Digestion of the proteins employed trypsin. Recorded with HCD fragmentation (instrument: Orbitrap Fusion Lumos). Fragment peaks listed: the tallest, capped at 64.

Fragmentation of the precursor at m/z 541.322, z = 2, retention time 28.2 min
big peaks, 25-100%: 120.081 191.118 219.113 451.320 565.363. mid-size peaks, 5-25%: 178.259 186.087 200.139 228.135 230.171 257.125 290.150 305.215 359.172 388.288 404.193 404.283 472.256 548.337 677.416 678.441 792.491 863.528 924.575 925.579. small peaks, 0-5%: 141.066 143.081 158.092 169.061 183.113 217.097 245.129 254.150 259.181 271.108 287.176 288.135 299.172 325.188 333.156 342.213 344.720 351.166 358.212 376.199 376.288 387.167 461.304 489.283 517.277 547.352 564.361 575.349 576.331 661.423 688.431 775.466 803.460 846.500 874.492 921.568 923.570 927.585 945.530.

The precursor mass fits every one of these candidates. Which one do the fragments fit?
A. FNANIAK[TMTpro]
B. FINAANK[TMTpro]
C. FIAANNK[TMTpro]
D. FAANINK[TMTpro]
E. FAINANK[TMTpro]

Final answer: D, FAANINK[TMTpro]. Looking at matched b and y ions, we get 2 for A, 3 for B, 3 for C, 9 for D and 5 for E.

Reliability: 0.98
Ion assignments: 451.32 [y1] | 565.36 [y2] | 678.44 [y3] | 792.49 [y4] | 863.53 [y5] | 219.11 [b2] | 290.15 [b3] | 404.19 [b4] | 517.28 [b5] | 547.35 [y2-H2O] | 548.34 [y2-NH3] | 661.42 [y3-NH3] | 775.47 [y4-NH3] | 846.50 [y5-NH3] | 387.17 [b4-NH3] | 191.12 [a2] | 376.20 [a4] | 489.28 [a5] | 143.08 [AA internal] | 158.09 [AN-CO internal] | 186.09 [AN internal] | 200.14 [NI-CO internal] | 228.14 [NI internal] | 257.13 [AAN internal] | 299.17 [ANI internal] | 120.08 [Imm-F] | 305.22 [intact tag]